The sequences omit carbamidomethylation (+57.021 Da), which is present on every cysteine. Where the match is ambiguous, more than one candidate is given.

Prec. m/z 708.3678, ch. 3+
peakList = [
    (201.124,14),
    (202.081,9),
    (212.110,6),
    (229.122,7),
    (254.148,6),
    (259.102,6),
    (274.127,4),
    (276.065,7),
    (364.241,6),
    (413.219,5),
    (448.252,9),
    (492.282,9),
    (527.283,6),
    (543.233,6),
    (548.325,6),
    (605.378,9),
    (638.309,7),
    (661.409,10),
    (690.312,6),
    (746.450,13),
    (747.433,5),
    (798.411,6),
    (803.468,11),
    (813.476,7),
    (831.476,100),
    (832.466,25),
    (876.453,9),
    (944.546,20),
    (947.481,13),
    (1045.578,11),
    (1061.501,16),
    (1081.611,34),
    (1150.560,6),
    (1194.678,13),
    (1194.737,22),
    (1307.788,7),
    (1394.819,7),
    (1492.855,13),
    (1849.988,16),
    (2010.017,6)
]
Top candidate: LCDENPSILHLPELGFLR
Assignment confidence: 0.99
Elemental formula: C95H151N25O28S | Calculated monoisotopic mass: 2122.0881 Da | Intensity explained: 58% | Bonds covered: 11 of 17 | Order not shown by the fragments: D3-E4, P12-E13, L14-R18
Ion assignments:
m/z 201.124: int(SI)
m/z 274.127: b2
m/z 276.065: int(CD)
m/z 605.378: y5
m/z 638.309: b11-NH3++
m/z 661.409: int(PSILHL)
m/z 746.450: y13++
m/z 803.468: y14++
m/z 813.476: y7-H2O
m/z 831.476: y7
m/z 944.546: y8
m/z 1081.611: y9
m/z 1194.678: y10
m/z 1307.788: y11
m/z 1394.819: y12
m/z 1849.988: y16
m/z 2010.017: y17

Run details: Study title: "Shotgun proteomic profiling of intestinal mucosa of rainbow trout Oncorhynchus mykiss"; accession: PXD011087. Biological source: Oncorhynchus mykiss. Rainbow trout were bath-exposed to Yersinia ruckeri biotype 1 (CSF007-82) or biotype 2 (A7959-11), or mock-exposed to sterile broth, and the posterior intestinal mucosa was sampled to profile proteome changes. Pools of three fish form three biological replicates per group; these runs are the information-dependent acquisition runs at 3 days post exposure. Recorded for this sample: material: posterior intestinal mucosa; treatment: mock exposure (sterile tryptic soya broth); time: 3 days post exposure; extract: FASP tryptic digest. The digesting enzyme was trypsin. Instrument: TripleTOF 5600.